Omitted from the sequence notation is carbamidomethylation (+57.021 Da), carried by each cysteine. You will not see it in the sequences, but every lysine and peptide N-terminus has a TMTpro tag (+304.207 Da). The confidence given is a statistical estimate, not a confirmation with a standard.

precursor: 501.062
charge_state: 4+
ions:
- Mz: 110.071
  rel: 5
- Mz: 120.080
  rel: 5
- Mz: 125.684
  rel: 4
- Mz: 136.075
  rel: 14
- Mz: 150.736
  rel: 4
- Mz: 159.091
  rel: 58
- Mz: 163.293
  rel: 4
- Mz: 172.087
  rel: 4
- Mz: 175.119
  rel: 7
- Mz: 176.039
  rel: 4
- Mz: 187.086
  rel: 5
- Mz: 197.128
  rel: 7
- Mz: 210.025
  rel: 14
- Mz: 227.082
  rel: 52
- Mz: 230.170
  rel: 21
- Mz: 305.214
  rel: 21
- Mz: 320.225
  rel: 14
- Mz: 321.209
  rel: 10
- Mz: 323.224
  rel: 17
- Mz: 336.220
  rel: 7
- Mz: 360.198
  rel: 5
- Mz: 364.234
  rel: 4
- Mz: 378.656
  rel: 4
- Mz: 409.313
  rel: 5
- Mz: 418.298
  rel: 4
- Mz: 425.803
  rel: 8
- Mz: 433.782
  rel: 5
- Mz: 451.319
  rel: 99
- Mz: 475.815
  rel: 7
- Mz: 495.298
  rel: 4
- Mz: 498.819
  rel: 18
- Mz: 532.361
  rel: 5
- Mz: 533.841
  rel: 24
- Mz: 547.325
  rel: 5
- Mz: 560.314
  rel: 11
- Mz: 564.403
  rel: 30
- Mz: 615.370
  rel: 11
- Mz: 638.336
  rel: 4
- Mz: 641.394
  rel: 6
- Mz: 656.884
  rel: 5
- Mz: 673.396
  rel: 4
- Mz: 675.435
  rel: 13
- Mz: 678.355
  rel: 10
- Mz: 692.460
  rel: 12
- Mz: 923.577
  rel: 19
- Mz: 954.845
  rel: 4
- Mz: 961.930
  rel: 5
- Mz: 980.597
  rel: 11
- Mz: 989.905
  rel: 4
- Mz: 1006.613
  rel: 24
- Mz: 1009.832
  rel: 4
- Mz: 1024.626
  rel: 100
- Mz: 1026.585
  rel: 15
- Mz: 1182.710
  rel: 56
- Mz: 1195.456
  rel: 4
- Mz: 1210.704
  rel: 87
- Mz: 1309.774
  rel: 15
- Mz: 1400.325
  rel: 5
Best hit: EKGTWVQLK
Estimated confidence: 99%
Also possible: none in contention
PTMs: only the fixed ones; Formula: C74[13C]21H156N16[15N]6O23; Intensity explained: 57%; Backbone bonds with an ion: 7 of 8; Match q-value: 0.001; Observed mass: 2000.219 Da; Residues the ladder does not order: E1-K2
Ions assigned:
mz,ion
159.091,imm. W
305.214,tag ion
433.782,b2++
451.319,y1
564.403,y2
675.435,y3-NH3
692.460,y3
923.577,b3
1006.613,b4-H2O
1024.626,b4
1182.710,a5
1210.704,b5
1309.774,b6

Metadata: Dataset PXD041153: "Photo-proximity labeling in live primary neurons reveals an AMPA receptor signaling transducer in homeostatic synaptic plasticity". Sample from Rattus norvegicus. Experimental condition: material: primary neurons. The digesting enzyme was trypsin. Instrument used: Orbitrap Exploris 480. Peaks come from MaxQuant's processed lists, in which most multiply charged fragments are given as 1+.